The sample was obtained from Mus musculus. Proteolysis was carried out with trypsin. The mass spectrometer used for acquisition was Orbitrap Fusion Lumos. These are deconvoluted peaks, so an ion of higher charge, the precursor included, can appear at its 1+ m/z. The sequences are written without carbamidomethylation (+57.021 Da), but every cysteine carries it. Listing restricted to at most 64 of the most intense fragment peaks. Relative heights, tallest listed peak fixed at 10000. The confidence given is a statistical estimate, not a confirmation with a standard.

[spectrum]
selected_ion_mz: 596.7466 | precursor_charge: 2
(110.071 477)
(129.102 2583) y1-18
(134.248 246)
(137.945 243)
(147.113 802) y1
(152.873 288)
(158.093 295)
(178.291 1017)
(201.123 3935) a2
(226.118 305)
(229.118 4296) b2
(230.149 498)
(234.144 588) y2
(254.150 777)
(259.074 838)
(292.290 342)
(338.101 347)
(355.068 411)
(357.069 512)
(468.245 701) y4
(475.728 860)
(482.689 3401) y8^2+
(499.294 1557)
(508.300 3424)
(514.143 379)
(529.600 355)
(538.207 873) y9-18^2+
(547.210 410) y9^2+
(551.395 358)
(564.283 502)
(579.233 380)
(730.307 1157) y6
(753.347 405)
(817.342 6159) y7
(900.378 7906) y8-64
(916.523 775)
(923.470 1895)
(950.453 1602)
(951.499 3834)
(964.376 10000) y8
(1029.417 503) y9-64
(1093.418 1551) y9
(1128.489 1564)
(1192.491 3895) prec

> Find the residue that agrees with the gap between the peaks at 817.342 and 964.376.
The residue matching the gap of 147.034 is methionine (M) with oxidation, residue mass 147.035.

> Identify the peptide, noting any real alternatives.
VEM(ox)SDM(ox)SFSK
Match probability: 0.99

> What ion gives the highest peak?
m/z 964.376 is y8: the last 8 residues (MSDMSFSK), charge 1+.

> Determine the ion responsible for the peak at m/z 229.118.
The ion b2 gives the peak at m/z 229.118; it corresponds to the first 2 residues (VE), charge 1+.

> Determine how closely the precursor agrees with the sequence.
The theoretical value, m/z 596.7467, yields a relative error of -0.1 ppm.